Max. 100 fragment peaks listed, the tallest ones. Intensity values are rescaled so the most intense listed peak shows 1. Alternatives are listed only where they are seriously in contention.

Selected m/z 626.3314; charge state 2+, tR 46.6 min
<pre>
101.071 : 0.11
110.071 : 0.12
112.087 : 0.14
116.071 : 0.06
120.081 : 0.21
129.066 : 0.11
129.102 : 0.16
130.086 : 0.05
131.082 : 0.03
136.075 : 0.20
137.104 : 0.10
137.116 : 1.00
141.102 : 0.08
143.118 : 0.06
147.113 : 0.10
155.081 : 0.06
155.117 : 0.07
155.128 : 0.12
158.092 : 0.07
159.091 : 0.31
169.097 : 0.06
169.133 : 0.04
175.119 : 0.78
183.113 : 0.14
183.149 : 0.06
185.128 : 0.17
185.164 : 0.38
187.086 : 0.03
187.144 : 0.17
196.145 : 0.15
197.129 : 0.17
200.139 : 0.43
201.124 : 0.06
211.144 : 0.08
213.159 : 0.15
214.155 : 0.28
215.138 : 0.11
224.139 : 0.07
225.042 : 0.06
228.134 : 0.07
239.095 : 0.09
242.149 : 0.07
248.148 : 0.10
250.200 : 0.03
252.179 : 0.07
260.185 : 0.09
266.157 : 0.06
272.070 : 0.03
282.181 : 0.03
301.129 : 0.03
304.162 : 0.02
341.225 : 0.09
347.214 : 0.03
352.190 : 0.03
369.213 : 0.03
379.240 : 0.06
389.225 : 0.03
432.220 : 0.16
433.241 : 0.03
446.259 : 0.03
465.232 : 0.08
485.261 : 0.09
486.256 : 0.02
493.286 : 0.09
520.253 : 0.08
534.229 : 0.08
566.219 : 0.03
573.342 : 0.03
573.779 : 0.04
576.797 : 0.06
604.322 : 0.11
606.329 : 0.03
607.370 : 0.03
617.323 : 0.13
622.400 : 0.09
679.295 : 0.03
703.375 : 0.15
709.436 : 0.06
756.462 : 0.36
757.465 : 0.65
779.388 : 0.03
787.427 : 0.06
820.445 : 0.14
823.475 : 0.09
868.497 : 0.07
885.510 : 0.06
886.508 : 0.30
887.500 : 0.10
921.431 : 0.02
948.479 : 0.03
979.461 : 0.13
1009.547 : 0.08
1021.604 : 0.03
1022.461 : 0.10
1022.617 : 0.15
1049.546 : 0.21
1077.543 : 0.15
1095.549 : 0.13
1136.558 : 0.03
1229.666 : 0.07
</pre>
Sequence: VLTELLEQER with a sodium ion in place of a proton (+21.982 Da) (unlocalised) (0.90)
Protein: Treacle protein (TCOF1, Q13428)
Protein positions: 1318-1327
Organism: Homo sapiens
Neutral mass: 1250.648 Da
Ions assigned:
  175.119 y1
  304.162 y2
  432.220 y3
  787.427 y6
  520.253 y8++
  576.797 y9++
  213.159 b2
  465.232 b4
  820.445 b7
  1077.543 b9
  158.092 y1-NH3
  921.431 y7-NH3
  185.164 a2
  1049.546 a9
  617.323 precursor-H2O++
  101.071 immonium Q
  112.087 immonium R-NH3

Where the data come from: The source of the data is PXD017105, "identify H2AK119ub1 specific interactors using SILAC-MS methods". Taxonomy: Homo sapiens. Sample details: strain: HEK293T; material: nuclear extract pull-down; extract: mononucleosome pull-down, in-gel digest; bait: H2AK119ub1 mononucleosome and unmodified H2A mononucleosome mixed. The sample was digested using trypsin. Setup: Q Exactive, HCD.